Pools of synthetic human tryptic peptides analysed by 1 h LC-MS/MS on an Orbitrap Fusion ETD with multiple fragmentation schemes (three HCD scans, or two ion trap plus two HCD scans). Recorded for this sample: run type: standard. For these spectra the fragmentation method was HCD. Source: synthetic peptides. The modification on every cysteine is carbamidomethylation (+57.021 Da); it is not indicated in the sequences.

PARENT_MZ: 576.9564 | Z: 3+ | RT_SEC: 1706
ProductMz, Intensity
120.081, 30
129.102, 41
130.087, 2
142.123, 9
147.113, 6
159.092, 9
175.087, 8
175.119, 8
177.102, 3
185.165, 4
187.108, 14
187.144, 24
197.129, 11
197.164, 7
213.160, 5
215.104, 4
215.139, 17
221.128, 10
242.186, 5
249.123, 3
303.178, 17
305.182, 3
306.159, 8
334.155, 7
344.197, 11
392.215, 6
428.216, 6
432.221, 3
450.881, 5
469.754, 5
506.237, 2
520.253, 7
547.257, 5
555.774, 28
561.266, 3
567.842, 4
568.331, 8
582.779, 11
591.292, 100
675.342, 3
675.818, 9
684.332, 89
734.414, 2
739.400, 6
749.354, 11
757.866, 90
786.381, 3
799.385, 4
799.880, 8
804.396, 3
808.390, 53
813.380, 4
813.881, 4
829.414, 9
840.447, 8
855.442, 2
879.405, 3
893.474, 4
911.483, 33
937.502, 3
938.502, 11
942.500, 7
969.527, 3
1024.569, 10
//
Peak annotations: 591.292 y10(2+); 757.866 y12(2+); 684.332 y11(2+); 808.390 y13(2+); 120.081 Imm-F; 555.774 y9(2+); 187.144 a2; 303.178 y2; 215.139 b2; 197.129 b2-18; 749.354 y12-17(2+); 582.779 y10-17(2+); 344.197 b3-18; 221.128 int. TF-28; 675.818 y11-17(2+); 159.092 Imm-W; 306.159 int. FW-28; 175.119 y1; 799.880 y13-17(2+); 334.155 int. FW; 520.253 y8(2+); 547.257 y9-17(2+); 799.385 y13-18(2+); 432.221 y3; 561.266 y4; 249.123 int. TF; 506.237 int. TFWA
Proposed peptide: ITFWAAANHREEQR, 99%
Modified residues: none | Calculated monoisotopic mass: 1727.8492 Da | Precursor mass error: -1.1 ppm | Matched intensity: 69% | Neutral mass: 1727.847 Da | Order taken from the database: A7-R10